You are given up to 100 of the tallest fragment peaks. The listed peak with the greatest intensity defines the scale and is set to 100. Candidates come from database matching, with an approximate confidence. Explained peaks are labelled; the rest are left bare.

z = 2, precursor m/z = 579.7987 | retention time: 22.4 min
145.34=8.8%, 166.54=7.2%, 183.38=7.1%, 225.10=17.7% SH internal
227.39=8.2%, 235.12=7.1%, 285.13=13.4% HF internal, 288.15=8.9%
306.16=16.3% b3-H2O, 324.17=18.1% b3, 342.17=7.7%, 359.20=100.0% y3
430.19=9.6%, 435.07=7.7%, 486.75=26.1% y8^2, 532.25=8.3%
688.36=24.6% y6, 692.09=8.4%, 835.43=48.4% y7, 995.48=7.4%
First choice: VSHFTIDPSR, strong
PTMs: none
Error: -0.1 ppm
Matched intensity: 73%
Organism: Escherichia coli
Observed mass: 1157.583 Da
Specificity: one end was not made by the enzyme
Order not shown by the fragments: V1-S2, T5-D7, P8-R10

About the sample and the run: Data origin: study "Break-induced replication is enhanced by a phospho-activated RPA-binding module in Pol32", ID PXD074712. Species in the dataset: Escherichia coli and Saccharomyces cerevisiae. The sample: material: recombinant Trx-Pol32 RBM (aa 248-264) fusion protein expressed in E. coli; treatment: in vitro kinase reaction with TAP-tagged Rim11. Proteins were proteolysed with trypsin. The measurements used Orbitrap Exploris 480 as the mass spectrometer and HCD for fragmentation.